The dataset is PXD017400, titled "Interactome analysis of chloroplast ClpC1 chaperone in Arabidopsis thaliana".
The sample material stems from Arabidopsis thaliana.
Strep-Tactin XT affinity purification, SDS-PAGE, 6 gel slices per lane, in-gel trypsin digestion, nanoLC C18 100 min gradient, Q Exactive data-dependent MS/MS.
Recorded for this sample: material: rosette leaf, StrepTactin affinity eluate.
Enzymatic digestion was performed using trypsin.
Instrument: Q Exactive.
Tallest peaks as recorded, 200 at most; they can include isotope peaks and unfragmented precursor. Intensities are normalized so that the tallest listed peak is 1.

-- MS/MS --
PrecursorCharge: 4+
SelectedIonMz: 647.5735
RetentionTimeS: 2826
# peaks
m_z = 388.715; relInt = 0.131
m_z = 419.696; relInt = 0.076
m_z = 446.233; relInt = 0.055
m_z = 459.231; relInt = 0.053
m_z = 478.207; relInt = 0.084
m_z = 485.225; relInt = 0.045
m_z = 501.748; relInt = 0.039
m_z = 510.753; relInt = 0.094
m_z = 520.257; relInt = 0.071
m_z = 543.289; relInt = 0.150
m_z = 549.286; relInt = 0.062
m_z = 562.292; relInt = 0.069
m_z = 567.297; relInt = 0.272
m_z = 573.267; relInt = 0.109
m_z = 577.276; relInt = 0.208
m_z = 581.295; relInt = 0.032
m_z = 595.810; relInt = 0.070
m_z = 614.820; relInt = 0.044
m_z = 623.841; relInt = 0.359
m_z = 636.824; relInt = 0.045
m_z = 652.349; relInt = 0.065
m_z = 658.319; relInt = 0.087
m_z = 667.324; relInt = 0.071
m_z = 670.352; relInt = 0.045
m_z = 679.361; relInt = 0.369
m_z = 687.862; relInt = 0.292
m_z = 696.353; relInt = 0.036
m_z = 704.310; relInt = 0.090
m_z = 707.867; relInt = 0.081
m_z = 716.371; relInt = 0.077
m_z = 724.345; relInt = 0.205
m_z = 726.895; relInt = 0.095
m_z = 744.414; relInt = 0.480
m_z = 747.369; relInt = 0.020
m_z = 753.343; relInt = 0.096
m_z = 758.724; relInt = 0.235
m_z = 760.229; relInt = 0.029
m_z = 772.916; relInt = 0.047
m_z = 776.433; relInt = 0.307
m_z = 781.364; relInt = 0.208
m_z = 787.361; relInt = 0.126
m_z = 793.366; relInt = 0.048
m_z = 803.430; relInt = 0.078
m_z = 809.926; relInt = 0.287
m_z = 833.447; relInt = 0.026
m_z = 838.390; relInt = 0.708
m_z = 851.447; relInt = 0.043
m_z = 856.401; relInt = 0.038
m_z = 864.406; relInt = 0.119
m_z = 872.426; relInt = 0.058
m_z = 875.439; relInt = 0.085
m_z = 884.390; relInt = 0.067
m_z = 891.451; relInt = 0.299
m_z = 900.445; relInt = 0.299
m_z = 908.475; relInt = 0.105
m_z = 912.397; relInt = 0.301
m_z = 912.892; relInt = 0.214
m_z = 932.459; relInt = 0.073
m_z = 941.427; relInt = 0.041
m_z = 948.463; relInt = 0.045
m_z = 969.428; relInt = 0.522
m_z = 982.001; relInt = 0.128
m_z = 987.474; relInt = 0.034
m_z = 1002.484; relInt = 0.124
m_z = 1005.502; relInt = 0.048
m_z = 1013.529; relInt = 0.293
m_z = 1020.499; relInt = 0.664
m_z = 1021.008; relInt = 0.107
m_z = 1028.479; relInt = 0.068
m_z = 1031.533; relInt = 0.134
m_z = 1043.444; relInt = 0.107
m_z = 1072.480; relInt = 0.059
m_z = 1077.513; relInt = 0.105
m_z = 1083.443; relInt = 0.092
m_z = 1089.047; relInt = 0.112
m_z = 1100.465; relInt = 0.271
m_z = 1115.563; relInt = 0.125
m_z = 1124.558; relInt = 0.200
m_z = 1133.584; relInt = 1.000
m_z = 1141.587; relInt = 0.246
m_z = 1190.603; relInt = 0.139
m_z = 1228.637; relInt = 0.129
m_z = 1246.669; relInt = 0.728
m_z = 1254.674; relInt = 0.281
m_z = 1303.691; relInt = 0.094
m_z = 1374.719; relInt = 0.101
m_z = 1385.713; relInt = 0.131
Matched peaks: 776.43 = y7, 388.72 = y7^2, 891.45 = y8 +D, 446.23 = y8^2, 1020.50 = y9 +E, 510.75 = y9^2, 1133.58 = y10 +L, 567.30 = y10^2, 1246.67 = y11 +I, 623.84 = y11^2, 1374.72 = y12 +Q, 687.86 = y12^2, 744.41 = y13^2 +L, 809.93 = y14^2 +M, 875.44 = y15^2 +M, 932.46 = y16^2 +N, 581.30 = y20^4, 478.21 = b4, 577.28 = b5 +V, 724.35 = b6 +F, 838.39 = b7 +N, 419.70 = b7^2, 969.43 = b8 +M, 485.23 = b8^2, 1100.47 = b9 +M, 1002.48 = y9-H2O, 501.75 = y9-H2O^2, 1115.56 = y10-H2O, 1228.64 = y11-H2O, 614.82 = y11-H2O^2, 679.36 = y12-NH3^2, 1083.44 = b9-NH3, 696.35 = a6, 941.43 = a8, 1072.48 = a9, 573.27 = int(PDVFN), 704.31 = int(PDVFNM)
Candidates, best first:
  AH(cam)PDVFNMMLQILEDGRLTDSK [40%]
  AHPD(cam)VFNMMLQILEDGRLTDSK [20%]
  (cam)-AHPDVFNMMLQILEDGRLTDSK [5%]
  another sequence or form [35%]
The peaks do not settle the modification site.
Neutral mass: 2586.265 Da